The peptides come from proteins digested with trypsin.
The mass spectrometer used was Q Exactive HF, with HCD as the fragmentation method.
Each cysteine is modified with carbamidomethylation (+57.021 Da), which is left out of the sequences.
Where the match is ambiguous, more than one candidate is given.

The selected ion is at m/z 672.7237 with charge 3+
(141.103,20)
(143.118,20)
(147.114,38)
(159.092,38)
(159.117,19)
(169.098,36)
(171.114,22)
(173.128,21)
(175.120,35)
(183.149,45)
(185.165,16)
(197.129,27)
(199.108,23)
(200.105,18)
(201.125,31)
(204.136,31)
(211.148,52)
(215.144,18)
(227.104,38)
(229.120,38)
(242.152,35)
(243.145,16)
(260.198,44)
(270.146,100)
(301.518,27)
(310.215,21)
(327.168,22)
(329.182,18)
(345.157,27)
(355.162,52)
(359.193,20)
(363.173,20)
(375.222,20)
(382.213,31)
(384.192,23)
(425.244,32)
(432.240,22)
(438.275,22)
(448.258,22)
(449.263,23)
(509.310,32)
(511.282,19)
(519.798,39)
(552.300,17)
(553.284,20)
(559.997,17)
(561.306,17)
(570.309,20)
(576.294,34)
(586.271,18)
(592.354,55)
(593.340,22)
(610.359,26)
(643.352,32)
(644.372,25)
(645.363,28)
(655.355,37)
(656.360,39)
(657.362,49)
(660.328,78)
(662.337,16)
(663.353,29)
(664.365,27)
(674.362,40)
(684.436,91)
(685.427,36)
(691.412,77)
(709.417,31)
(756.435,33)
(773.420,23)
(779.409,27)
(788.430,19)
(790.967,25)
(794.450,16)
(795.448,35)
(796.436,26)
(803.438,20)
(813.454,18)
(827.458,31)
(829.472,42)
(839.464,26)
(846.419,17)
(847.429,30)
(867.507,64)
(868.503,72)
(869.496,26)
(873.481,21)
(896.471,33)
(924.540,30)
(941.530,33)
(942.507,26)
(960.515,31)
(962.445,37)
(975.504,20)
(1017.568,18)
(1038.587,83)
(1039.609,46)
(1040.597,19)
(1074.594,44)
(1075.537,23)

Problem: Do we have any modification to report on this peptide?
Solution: Modifications to report: none.

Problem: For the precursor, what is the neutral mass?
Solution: 2015.149 Da. Working: subtract the proton mass 1.00728 from the m/z, then multiply by 3.

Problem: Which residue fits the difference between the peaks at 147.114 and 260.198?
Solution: Observed 113.084, residue mass 113.084, matched to leucine or isoleucine (L/I).

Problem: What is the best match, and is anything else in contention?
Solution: PLVQATVPATPEQPVLDLK (secure)

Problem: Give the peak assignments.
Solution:
ion	m/z
y1	147.11
y2	260.20
y3	375.22
y6	684.44
y8	941.53
y9	1038.59
y9^2	519.80
y10^2	570.31
b2	211.15
b3	310.22
b4	438.28
b5	509.31
b6	610.36
b7	709.42
y7-NH3	795.45
y9-NH3^2	511.28
y10-H2O^2	561.31
y12-H2O^2	645.36
b6-H2O	592.35
b6-NH3	593.34
b7-H2O	691.41
a2	183.15
internal PAT	270.15
internal PEQ	355.16
internal PVLD	425.24
internal PEQPVL	664.37